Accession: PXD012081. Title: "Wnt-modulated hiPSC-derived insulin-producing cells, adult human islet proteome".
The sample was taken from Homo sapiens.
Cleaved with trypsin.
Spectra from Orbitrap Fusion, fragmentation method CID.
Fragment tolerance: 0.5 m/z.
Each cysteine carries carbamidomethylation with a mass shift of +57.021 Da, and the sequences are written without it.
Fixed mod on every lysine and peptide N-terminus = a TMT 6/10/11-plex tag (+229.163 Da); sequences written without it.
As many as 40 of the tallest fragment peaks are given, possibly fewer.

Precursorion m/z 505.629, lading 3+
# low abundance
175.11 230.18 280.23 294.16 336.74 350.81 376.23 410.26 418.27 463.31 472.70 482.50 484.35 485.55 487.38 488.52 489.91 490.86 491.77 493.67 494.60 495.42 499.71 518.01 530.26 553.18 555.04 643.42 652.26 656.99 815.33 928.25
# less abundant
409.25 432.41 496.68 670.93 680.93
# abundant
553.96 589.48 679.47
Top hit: KIYQDAYR
Certainty: near certain, 99%
Modified residues: only the fixed ones
Backbone bonds with an ion: 7 of 7
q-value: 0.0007
Observed mass: 1513.865 Da
Residues the ladder does not order: none
Peaks accounted for: y1 = 175.11, b1++ = 294.16, b2++ = 350.81, y3 = 409.25, y3 M+1 = 410.26, b3++ = 432.41, b4++ = 496.68, p-H2O+++ = 499.71, b5++ = 553.96, b6++ = 589.48, y5 = 652.26, b7++ = 670.93, y6 = 815.33